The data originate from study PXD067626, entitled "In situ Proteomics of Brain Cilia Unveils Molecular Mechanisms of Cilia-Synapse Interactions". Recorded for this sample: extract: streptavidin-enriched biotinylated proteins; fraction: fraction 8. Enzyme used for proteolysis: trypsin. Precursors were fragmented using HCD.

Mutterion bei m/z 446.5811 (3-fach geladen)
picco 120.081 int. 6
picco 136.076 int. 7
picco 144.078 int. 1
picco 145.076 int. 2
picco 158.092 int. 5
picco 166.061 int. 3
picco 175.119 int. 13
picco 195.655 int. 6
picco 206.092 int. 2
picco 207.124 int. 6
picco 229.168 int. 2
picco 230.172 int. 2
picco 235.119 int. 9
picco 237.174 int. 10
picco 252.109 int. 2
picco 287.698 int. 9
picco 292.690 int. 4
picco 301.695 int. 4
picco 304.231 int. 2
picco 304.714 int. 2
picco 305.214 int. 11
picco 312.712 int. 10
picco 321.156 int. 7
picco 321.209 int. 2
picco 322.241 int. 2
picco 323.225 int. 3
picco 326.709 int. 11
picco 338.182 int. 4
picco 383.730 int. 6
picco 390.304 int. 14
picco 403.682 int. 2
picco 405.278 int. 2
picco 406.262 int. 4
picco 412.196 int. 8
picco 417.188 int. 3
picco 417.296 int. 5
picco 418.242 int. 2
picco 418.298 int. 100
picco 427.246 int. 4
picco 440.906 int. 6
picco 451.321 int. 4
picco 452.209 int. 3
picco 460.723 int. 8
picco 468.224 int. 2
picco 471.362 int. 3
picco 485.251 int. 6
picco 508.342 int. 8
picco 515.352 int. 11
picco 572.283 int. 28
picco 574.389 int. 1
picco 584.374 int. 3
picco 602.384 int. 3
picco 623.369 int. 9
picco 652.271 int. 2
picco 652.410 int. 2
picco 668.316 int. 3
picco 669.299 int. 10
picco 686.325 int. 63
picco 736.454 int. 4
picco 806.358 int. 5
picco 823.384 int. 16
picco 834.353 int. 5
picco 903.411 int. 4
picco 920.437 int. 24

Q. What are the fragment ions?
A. imm F 120.081 | imm Y 136.076 | y_1-NH3 158.092 | y_1 175.119 | int. PH-CO 207.124 | int. PH 235.119 | int. HN 252.109 | intact tag 305.214 | y_2-NH3 321.156 | b_3²⁺ 326.709 | y_2 338.182 | b_4²⁺ 383.730 | a_1 390.304 | y_6-NH3²⁺ 403.682 | y_6²⁺ 412.196 | b_5-H2O²⁺ 418.242 | b_1 418.298 | b_5²⁺ 427.246 | precursor-NH3³⁺ 440.906 | y_7-NH3²⁺ 452.209 | y_7²⁺ 460.723 | y_3-NH3 468.224 | y_3 485.251 | b_2 515.352 | y_4 572.283 | b_3 652.410 | y_5-H2O 668.316 | y_5-NH3 669.299 | y_5 686.325 | y_6-NH3 806.358 | y_6 823.384 | y_7-NH3 903.411 | y_7 920.437

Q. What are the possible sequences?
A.
  (tmtpro)-IPHNSFYR (99%)

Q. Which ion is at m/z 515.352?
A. What appears at m/z 515.352 is b_2, namely the first 2 residues (IP), charge 1+.

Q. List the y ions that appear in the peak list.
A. y1, y2, y3, y4, y5, y6 and y7.